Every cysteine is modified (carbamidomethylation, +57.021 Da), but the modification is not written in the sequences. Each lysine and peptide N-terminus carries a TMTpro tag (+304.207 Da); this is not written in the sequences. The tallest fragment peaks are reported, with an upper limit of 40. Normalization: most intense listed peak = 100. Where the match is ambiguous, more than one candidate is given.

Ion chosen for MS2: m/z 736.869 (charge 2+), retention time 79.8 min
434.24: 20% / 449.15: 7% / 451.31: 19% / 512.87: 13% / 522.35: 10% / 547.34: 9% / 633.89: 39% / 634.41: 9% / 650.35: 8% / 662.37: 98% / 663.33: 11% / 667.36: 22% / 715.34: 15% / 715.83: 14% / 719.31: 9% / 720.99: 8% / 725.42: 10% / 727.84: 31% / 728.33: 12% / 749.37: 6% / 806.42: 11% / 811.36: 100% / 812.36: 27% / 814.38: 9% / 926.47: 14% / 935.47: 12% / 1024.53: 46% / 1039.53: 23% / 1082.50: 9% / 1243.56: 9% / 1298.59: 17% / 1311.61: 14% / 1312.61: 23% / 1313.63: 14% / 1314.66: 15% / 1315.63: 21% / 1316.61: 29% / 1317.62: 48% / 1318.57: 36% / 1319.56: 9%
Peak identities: y(6) (811.36), y(7) (926.47), y(8) (1039.53), b(1) (434.24), b(2) (547.34), b(3) (662.37), b(4) (749.37), b(5) (935.47), b(6) (1082.50), b(8) (1298.59), a(3) (634.41), parent-H2O++ (727.84), b(3) M+1 (663.33), y(6) M+1 (812.36)
Peptide matches:
- EIDSWFSER, 99%
Mods: only the fixed ones
Formula: C60[13C]7H98N14[15N]2O21
Calculated monoisotopic mass: 1471.7268 Da
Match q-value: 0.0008
Residues whose order the peaks leave open: S7-E8

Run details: The sample is from Homo sapiens. Sample conditions: strain: Ramos; material: cells; extract: streptavidin enrichment of probe-labelled proteins (protein-directed ABPP); method: TMT multiplex, MS3, Orbitrap; multiplexed conditions: DMSO or competitors FWG-1A, FWG-1B, FWG-2A, FWG-2B (50 µM, 3 h) followed by alkyne probes FWG-3A, FWG-3B, FWG-4A, FWG-4B (10 µM, 1 h); fraction: 06. Digested with trypsin. Fragmentation | CID. MS2 resolution: low (0.5 m/z tolerance).